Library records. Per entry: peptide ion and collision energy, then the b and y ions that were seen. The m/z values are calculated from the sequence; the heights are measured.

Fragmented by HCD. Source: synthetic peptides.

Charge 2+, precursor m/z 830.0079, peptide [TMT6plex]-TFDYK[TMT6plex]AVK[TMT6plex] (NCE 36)
- 331.218:21 [b1]
- 376.276:80 [y1]
- 452.323:5 [y4^2+]
- 475.344:22 [y2]
- 478.286:11 [b2]
- 533.855:100 [y5^2+]
- 546.381:32 [y3]
- 557.321:4 [b5^2+]
- 591.368:6 [y6^2+]
- 592.839:13 [b6^2+]
- 593.313:92 [b3]
- 642.374:20 [b7^2+]
- 664.903:15 [y7^2+]
- 756.377:11 [b4]
- 903.639:16 [y4]
- 1066.703:62 [y5]
- 1113.635:33 [b5]
- 1181.729:19 [y6]
- 1184.672:28 [b6]
- 1283.740:23 [b7]
- 1328.798:19 [y7]

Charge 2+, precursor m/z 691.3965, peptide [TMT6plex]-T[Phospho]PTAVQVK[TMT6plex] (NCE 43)
- 376.276:100 [y1]
- 411.184:29 [b1]
- 475.344:46 [y2]
- 603.403:46 [y3]
- 702.471:17 [y4]
- 773.508:11 [y5]
- 874.556:8 [y6]
- 971.609:21 [y7]

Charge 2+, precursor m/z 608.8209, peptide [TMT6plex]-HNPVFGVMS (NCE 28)
- 237.090:18 [y2]
- 339.200:23 [b4^2+]
- 367.229:3 [b1]
- 412.734:13 [b5^2+]
- 441.245:100 [b6^2+]
- 481.272:12 [b2]
- 490.779:24 [b7^2+]
- 540.249:2 [y5]
- 556.300:2 [b8^2+]
- 677.393:12 [b4]
- 824.462:6 [b5]
- 881.483:13 [b6]
- 980.552:12 [b7]

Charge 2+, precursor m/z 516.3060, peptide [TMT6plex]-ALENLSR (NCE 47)
- 175.119:100 [y1]
- 262.151:12 [y2]
- 301.207:50 [b1]
- 375.235:8 [y3]
- 414.291:46 [b2]
- 489.278:27 [y4]
- 543.334:75 [b3]
- 618.321:7 [y5]
- 657.377:80 [b4]
- 731.405:11 [y6]
- 770.461:8 [b5]